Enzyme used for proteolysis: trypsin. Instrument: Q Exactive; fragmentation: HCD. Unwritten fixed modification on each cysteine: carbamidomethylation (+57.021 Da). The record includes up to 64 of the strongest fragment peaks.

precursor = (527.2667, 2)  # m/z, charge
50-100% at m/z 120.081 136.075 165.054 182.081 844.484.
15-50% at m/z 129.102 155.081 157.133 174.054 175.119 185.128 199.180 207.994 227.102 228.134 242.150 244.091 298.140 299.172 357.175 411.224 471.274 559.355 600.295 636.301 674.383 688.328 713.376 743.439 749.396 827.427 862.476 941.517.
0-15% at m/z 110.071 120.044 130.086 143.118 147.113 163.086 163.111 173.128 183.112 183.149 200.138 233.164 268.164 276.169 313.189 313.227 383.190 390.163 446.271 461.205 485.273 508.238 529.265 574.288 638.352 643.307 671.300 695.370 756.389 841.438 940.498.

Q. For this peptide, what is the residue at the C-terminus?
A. That is tyrosine (Y).

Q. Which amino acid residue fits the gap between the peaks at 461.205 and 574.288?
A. Peak-to-peak difference 113.083; matches leucine or isoleucine (L/I), residue mass 113.084.

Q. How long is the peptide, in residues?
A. A total of 9 residues.

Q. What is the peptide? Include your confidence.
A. {"YPEAINLAY": "near certain"}

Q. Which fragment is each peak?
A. 182.081 y_1, 136.075 Y immonium, 688.328 b_6, 574.288 b_5, 461.205 b_4, 390.163 b_3, 671.300 b_6-NH3